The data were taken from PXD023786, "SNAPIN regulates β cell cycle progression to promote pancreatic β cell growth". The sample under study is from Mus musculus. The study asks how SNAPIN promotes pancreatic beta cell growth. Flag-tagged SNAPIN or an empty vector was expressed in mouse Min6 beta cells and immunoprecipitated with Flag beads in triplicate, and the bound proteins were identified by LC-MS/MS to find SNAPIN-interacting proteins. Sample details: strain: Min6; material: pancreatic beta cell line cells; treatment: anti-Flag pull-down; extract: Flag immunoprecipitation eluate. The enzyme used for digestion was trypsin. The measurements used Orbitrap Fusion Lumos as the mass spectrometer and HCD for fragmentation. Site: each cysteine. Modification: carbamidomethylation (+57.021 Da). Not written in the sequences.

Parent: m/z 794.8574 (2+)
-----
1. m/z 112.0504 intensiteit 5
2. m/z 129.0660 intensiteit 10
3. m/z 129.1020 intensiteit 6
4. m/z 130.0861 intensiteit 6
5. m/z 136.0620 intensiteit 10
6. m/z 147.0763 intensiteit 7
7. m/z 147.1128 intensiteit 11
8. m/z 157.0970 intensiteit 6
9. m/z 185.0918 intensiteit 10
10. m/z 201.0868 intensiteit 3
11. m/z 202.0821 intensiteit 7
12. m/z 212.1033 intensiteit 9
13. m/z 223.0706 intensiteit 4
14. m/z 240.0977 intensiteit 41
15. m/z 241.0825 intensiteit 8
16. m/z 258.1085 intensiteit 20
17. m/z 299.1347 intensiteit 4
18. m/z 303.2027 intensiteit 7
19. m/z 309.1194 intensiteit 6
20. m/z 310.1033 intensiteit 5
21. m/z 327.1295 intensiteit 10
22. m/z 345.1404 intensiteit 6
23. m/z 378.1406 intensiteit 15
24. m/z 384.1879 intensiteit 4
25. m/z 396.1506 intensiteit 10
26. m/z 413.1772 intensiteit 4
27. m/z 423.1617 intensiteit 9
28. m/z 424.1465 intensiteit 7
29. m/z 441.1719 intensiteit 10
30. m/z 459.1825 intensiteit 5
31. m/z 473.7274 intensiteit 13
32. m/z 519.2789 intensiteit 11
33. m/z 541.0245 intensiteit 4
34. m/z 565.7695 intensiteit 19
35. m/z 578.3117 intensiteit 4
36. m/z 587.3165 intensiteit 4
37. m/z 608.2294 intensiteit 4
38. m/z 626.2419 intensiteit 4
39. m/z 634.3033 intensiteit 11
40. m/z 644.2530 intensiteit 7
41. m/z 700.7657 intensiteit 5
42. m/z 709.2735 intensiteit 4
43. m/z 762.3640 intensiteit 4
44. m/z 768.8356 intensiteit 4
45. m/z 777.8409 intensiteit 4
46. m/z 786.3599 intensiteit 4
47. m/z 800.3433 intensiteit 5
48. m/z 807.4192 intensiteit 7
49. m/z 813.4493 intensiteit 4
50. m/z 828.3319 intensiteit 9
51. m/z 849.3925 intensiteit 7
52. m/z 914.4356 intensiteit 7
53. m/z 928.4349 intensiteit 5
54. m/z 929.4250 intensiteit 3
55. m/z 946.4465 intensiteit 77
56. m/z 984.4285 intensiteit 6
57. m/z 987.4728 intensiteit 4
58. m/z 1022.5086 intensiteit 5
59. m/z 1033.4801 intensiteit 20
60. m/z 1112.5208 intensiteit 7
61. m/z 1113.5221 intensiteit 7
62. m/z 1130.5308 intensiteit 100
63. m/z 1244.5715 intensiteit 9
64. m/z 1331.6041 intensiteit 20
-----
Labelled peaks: y1 +K at 147.11; y3 +GV at 303.20; y5 +TD at 519.28; y6 +D at 634.30; y7 +Q at 762.36; y8 +S at 849.39; y9 +P at 946.45; y9^2+ at 473.73; y10 +S at 1033.48; y11 +P at 1130.53; y11^2+ at 565.77; y12 +N at 1244.57; y13 +S at 1331.60; b2 +EQ at 258.11; b3 +S at 345.14; b4 +N at 459.18; y1-18 at 129.10; y1-17 at 130.09; y9-18 at 928.43; y9-17 at 929.43; y11-18 at 1112.52; b2-18 at 240.10; b2-17 at 241.08; b3-18 at 327.13; b4-18 at 441.17; b6-17 at 626.24; internal GV at 157.10; internal PS at 185.09; internal SN at 202.08; internal NP at 212.10; internal SNP at 299.13; internal PSQDTD at 644.25; y11-18 isotope at 1113.52
Candidate: EQSNPSPSQDTDGVK, confident
Chemical formula: C63H101N19O29; Precursor error: -0.6 ppm; Cleavages seen: 11 of 14; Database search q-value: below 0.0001; Precursor neutral mass: 1587.700 Da